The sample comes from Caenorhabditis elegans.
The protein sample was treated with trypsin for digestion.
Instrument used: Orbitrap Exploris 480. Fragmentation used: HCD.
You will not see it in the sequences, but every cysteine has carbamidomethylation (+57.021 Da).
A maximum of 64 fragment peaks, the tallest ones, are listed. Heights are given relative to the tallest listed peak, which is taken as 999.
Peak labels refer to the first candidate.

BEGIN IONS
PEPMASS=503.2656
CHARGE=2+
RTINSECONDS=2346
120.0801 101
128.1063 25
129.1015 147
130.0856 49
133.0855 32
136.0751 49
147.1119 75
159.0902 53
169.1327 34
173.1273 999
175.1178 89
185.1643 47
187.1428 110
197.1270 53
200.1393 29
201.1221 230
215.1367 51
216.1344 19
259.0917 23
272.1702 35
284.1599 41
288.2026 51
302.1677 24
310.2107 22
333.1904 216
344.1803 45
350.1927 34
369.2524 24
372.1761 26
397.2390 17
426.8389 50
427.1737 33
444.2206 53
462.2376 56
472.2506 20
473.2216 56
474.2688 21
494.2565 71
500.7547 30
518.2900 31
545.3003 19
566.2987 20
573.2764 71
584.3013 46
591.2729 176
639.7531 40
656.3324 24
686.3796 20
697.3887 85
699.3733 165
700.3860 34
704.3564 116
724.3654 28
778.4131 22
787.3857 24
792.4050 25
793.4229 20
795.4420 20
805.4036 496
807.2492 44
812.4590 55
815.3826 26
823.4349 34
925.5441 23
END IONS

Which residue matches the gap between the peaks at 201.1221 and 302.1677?
Spacing 101.0456 -> threonine (T), residue mass 101.0477.

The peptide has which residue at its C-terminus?
K (lysine).

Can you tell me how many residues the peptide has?
Its length is 8 residues.

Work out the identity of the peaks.
m/z 129.1015: y1-H2O
m/z 130.0856: y1-NH3
m/z 147.1119: y1
m/z 159.0902: W immonium
m/z 173.1273: a2
m/z 187.1428: internal LT-CO
m/z 197.1270: internal LT-H2O
m/z 201.1221: b2
m/z 215.1367: internal LT
m/z 259.0917: internal EE
m/z 284.1599: b3-H2O
m/z 302.1677: b3
m/z 333.1904: y2
m/z 344.1803: internal TLE
m/z 372.1761: internal LEE
m/z 397.2390: b4-H2O
m/z 444.2206: y3-H2O
m/z 473.2216: internal TLEE
m/z 494.2565: precursor-H2O++
m/z 591.2729: y4
m/z 704.3564: y5
m/z 787.3857: y6-H2O
m/z 805.4036: y6

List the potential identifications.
{"SLTLEEWK": 0.99}

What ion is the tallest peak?
Ion a2 is the peak at m/z 173.1273: the first 2 residues (SL), charge 1+, minus CO.

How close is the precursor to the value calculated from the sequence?
Theory gives m/z 503.2662; the error is then -1.2 ppm.